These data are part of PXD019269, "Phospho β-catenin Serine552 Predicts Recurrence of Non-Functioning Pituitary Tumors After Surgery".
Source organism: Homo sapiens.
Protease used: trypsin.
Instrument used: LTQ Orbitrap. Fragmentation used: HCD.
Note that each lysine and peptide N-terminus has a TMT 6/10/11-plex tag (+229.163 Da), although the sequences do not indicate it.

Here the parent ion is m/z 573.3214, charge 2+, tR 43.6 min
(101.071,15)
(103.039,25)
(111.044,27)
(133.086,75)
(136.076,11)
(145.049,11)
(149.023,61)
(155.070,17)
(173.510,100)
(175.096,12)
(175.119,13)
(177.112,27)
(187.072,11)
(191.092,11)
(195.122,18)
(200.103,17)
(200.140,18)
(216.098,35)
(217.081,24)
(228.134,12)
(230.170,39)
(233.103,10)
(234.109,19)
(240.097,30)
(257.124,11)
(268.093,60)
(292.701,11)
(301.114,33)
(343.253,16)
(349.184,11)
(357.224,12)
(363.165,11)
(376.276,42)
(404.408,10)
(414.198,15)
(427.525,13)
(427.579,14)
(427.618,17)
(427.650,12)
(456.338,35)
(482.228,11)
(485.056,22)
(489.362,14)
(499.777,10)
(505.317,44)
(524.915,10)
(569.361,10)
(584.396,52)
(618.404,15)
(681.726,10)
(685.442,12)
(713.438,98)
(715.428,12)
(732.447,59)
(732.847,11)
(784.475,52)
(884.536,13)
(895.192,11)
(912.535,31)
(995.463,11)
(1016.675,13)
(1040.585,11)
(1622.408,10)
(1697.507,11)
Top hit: LLQEAQQS [very strong, 99%]
Monoisotopic mass: 1144.6291 Da; Share of listed intensity explained: 30%; Cleavages seen: 7 of 7; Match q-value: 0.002; Taxon: Homo sapiens; Precursor neutral mass: 1144.628 Da; Residues the ladder does not order: none
Marked peaks:
234.109  y2
343.253  b1
456.338  b2
584.396  b3
713.438  b4
784.475  b5
912.535  b6
1040.585  b7
216.098  y2-H2O
217.081  y2-NH3
685.442  a4
884.536  a6
101.071  imm(Q)
230.170  cleaved tag